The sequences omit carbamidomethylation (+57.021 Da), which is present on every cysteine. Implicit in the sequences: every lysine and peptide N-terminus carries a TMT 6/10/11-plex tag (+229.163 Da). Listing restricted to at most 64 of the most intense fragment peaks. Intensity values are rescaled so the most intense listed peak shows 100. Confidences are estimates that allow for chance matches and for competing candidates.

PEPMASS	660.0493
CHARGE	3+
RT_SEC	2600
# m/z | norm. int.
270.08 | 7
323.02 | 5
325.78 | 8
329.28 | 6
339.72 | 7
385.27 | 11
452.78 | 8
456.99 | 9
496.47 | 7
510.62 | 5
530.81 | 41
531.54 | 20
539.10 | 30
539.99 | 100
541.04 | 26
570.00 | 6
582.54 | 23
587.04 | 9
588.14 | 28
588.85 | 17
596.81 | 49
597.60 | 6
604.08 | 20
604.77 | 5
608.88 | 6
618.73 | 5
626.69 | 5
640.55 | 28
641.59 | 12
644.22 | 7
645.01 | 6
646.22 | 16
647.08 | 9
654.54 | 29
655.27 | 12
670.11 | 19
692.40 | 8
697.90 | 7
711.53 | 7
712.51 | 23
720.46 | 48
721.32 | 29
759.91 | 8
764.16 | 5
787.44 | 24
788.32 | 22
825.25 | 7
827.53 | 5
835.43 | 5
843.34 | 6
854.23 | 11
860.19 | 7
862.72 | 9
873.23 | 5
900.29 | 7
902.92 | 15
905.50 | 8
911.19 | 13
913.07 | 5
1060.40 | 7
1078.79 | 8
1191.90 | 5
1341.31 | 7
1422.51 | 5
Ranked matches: {"RYEILSSIFTPIPGR": "almost certain"}
Modified residues: only the fixed ones; Molecular formula: C89[13C]4H149N22[15N]O24; Calculated mass: 1977.1250 Da; Precursor error: +0.5 ppm; Intensity explained: 47%; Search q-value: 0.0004; Protein's organism: Homo sapiens; Order not shown by the fragments: R1-E3, P11-I12, P13-G14
Ions assigned:
  329.28 y3+
  539.10 y5+
  270.08 y5++
  640.55 y6+
  787.44 y7+
  339.72 b3++
  452.78 b5++
  496.47 b6++
  1078.79 b7+
  539.99 b7++
  596.81 b8++
  670.11 b9++
  720.46 b10++
  902.92 b14++
  385.27 y7-H2O++
  530.81 b7-H2O++
  711.53 b10-H2O++
  759.91 b11-H2O++
  641.59 y6+ iso1

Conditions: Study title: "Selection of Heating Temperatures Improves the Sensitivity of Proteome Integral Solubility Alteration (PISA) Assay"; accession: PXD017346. Species of origin: Homo sapiens. Recorded for this sample: material: cell line lysate. Proteins were proteolysed with trypsin. The instrument was Orbitrap Fusion, and the fragmentation method was CID. Low-resolution MS/MS; allow 0.5 m/z on fragment masses.